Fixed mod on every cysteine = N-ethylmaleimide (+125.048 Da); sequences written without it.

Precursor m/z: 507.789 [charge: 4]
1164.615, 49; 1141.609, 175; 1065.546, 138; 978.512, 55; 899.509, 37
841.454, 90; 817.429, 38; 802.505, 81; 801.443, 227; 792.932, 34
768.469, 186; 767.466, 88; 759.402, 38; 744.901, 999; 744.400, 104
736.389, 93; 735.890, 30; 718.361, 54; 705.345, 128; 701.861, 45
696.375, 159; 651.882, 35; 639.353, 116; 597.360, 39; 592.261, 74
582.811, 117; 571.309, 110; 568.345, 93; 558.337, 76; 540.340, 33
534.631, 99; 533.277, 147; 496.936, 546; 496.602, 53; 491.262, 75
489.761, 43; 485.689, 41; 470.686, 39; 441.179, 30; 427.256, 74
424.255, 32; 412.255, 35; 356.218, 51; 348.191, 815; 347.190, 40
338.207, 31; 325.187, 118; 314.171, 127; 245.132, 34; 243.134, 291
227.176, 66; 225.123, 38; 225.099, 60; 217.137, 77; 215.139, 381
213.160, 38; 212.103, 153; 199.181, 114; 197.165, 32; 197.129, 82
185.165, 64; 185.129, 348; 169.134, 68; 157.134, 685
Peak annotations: 348.19 [y2 +YR[+10.0083]], 592.26 [y4 +ED], 705.35 [y5 +I], 841.45 [y6 +K[+8.0142]], 978.51 [y7 +H], 489.76 [y7++], 1065.55 [y8 +S], 533.28 [y8++], 1164.62 [y9 +V], 582.81 [y9++], 639.35 [y10++ +L], 696.38 [y11++ +N], 744.90 [y12++ +P], 496.94 [y12+++], 801.44 [y13++ +L], 534.63 [y13+++], 185.13 [b2 +AL], 314.17 [b3 +E], 427.26 [b4 +I], 540.34 [b5 +L], 735.89 [y12-H2O++], 736.39 [y12-NH3++], 792.93 [y13-NH3++], 157.13 [a2], 185.17 [internal LV-CO], 199.18 [internal IL-CO], 212.10 [internal PN], 213.16 [internal LV], 215.14 [internal LE-CO], 225.10 [internal SH], 225.12 [internal LE-H2O], 227.18 [internal IL], 243.13 [internal LE], 325.19 [internal LPN], 338.21 [internal LEI-H2O], 356.22 [internal LEI], 424.26 [internal PNLV]
Rank 1: ALEILPNLVSHK[+8.0142]IEDYR[+10.0083]
Probability correct: 99%
Mods: a heavy SILAC label on K12 and a heavy SILAC label on R17
Molecular formula: C79[13C]12H148N18[15N]6O27
Calculated mass: 2027.1170 Da
Explained intensity: 79%
Backbone bonds with an ion: 13 of 16
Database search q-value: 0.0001
From protein: T-complex protein 1 subunit theta (CCT8, Q7K3J0)
Observed mass: 2027.127 Da
Residues the ladder does not order: A1-L2, E14-D15, Y16-R17

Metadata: This one is from Drosophila melanogaster. The sample: strain: S2R+; material: cells; silac mix: Hakai knockdown (heavy) vs lacZ control knockdown (light), forward. Protease for the digest: trypsin. Recorded with HCD fragmentation (instrument: Q Exactive Plus).